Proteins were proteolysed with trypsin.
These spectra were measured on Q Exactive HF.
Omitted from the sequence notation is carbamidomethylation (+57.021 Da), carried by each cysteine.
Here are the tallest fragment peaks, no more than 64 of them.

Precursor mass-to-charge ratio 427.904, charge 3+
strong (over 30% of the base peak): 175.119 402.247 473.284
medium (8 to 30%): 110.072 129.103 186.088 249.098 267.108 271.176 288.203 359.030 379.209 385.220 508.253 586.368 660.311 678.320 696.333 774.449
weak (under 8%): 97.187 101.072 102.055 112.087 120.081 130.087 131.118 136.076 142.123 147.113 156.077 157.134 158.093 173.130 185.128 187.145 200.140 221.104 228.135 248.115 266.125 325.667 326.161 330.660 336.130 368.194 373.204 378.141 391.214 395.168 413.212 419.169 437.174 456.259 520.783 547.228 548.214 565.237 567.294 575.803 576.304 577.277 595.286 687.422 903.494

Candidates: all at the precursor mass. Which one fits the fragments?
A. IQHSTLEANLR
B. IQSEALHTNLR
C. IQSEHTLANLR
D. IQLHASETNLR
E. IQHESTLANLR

Result: E, IQHESTLANLR. Count the b and y ions that match: 8 for A, 4 for B, 9 for C, 4 for D and 13 for E.

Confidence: almost certain, 99%
Marked peaks:
- y4, 473.284
- y3, 402.247
- y1, 175.119
- Imm-H, 110.072
- y5, 586.368
- b6-H2O, 678.320
- internal HE-H2O, 249.098
- y2, 288.203
- internal HE, 267.108
- b3, 379.209
- y3-NH3, 385.220
- b6, 696.333
- internal AN, 186.088
- y2-NH3, 271.176
- b4, 508.253
- y7, 774.449
- Imm-E, 102.055
- y1-NH3, 158.093
- y8, 903.494
- y6, 687.422
- y10-H2O 2+ 13C, 576.304
- internal NL-CO, 200.140
- y4-NH3, 456.259
- b5, 595.286
- internal QH, 266.125
- Imm-Q, 101.072
- y10-H2O 2+, 575.803
- b5-H2O, 577.277
- Imm-R-NH3, 112.087
- internal LA, 185.128
- internal QHE, 395.168
- a5, 567.294
- internal NL, 228.135
- y9 2+, 520.783
- internal LA-CO, 157.134